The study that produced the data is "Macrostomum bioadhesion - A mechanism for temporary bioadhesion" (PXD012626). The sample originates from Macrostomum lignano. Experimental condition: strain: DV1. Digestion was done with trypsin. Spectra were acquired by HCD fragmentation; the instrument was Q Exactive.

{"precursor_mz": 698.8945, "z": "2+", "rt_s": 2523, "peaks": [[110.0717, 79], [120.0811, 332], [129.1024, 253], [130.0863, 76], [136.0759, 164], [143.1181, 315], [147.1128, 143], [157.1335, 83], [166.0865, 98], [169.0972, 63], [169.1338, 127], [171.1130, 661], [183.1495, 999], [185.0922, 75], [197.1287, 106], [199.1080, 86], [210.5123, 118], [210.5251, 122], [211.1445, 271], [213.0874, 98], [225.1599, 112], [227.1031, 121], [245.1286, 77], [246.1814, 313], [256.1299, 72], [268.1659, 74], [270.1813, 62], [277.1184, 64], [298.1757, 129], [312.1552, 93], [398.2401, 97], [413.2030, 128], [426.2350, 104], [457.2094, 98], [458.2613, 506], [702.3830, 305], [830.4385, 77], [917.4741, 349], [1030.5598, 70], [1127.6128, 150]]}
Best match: VAVPISGAPFPDVK
Confidence: secure
PTMs: none
Chemical formula: C66H105N15O18
Mass error: -1.3 ppm
Explained intensity: 82%
Bond coverage: 9 of 13
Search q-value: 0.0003
From protein: non-specific serine/threonine protein kinase (BOX15_Mlig034205g3, A0A267EX76)
Taxon: Macrostomum lignano
Observed mass: 1395.774 Da
Order not shown by the fragments: V1-A2, G7-A8, P9-F10, P11-D12
Marked peaks:
mz,ion
147.1128,y_1+
246.1814,y_2+
458.2613,y_4+
702.3830,y_6+
830.4385,y_8+
917.4741,y_9+
1030.5598,y_10+
1127.6128,y_11+
171.1130,b_2+
270.1813,b_3+
129.1024,y_1-H2O+
130.0863,y_1-NH3+
143.1181,a_2+
169.0972,AP internal
169.1338,VP-CO internal
183.1495,PI-CO internal
185.0922,PD-CO internal
197.1287,VP internal
211.1445,PI internal
213.0874,PD internal
245.1286,PF internal
268.1659,AVP internal
298.1757,PIS internal
312.1552,PDV internal
426.2350,PISGA internal
457.2094,PFPD internal
120.0811,Imm-F